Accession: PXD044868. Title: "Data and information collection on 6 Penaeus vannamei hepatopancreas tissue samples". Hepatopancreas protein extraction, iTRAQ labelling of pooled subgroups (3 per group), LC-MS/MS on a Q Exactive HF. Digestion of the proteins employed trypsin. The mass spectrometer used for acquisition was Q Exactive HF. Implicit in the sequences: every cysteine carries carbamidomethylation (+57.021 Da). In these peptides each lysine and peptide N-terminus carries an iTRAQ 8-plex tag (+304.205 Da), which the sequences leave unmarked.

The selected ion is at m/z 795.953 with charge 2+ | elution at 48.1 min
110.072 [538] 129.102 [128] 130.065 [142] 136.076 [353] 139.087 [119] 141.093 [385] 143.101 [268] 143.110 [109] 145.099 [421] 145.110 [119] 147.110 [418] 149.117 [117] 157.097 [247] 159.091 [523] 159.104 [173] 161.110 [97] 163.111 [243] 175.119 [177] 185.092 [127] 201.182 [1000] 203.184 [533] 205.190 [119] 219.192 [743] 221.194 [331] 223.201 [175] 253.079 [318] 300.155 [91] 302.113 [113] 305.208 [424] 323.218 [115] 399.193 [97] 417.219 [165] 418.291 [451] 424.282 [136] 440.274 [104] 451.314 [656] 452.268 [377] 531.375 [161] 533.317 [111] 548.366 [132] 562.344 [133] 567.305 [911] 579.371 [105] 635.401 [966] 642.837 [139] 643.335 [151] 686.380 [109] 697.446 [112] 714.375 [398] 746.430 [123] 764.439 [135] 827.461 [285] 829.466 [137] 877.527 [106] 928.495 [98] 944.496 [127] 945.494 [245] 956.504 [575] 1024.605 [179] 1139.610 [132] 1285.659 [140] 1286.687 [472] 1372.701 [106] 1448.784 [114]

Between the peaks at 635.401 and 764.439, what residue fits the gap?
It works out to 129.038, which fits glutamate (E) (residue mass 129.043).

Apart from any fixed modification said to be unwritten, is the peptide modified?
No, nothing to report.

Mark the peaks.
424.282 = a1, 451.314 = y1, 567.305 = b2, 635.401 = y3, 686.380 = a3, 714.375 = b3, 746.430 = y4-H2O, 764.439 = y4, 827.461 = b4, 877.527 = y5, 956.504 = b5, 1024.605 = y6, 1139.610 = y7

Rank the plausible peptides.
{"FDFLEPSK": "near certain"}